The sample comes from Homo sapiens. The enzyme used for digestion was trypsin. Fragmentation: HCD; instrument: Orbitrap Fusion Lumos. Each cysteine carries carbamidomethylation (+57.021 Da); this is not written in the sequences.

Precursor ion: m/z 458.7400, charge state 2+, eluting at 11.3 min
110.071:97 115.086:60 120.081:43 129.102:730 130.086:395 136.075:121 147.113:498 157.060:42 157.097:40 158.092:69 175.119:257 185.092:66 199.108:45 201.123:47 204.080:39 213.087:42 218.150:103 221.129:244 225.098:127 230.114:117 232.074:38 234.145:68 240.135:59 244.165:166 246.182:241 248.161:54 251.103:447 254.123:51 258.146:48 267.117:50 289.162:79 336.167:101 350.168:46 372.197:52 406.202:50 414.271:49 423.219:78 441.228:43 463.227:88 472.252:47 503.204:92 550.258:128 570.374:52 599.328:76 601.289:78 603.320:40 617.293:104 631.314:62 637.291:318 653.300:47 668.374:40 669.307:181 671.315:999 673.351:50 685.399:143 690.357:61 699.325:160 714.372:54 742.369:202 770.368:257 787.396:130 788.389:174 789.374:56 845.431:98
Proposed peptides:
1) ACDRPVAK, 98%
Share of listed intensity explained: 36%
Backbone bonds with an ion: 6 of 7
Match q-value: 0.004
Source protein: Active regulator of SIRT1 (RPS19BP1, Q86WX3)
Residues: 103-110
Organism: Homo sapiens
Neutral mass: 915.465 Da
Order taken from the database: P5-V6
Ions assigned:
y(1)-H2O: 129.102
y(1)-NH3: 130.086
y(1): 147.113
y(2)-NH3: 201.123
a(2): 204.080
y(2): 218.150
b(2): 232.074
b(6)++: 350.168
y(4): 414.271
y(7)++: 423.219
b(4): 503.204
y(5): 570.374
y(6)-NH3: 668.374
y(6): 685.399
b(6): 699.325
a(7): 742.369
b(7): 770.368
y(7): 845.431